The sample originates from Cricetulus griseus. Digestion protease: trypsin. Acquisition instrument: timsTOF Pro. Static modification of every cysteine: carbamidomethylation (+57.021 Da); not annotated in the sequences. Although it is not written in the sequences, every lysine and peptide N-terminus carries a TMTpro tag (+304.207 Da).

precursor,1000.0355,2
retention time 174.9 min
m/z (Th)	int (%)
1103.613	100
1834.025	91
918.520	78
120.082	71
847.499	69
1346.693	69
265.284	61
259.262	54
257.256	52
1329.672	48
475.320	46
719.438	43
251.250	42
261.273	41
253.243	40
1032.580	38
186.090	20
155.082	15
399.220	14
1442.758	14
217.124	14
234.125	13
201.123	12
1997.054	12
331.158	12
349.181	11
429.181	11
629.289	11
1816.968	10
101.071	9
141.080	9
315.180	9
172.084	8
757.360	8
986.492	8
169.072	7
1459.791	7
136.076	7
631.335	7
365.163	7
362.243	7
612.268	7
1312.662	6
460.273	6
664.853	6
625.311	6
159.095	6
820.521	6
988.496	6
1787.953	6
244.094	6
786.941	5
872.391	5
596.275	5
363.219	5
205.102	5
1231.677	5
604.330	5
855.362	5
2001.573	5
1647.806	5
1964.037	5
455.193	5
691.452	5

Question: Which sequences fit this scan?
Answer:
- GLPFQANAQDIINFF (99%)

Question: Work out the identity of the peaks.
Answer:
imm(Q) 101.071
imm(F) 120.082
internal QD 244.094
b1 362.243
b2 475.320
b4 719.438
b5 847.499
b6 918.520
b7 1032.580
b8 1103.613
b9 1231.677
b10-17 1329.672
b10 1346.693
b11-17 1442.758
b11 1459.791
b14-17 1816.968

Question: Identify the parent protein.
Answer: G-rich sequence factor 1 (I79_018295, G3I4B6), residues 453 to 467; the same sequence is also encoded elsewhere (other genes: 2).

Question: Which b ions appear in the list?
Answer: b1, b2, b4, b5, b6, b7, b8, b9, b10 and b11.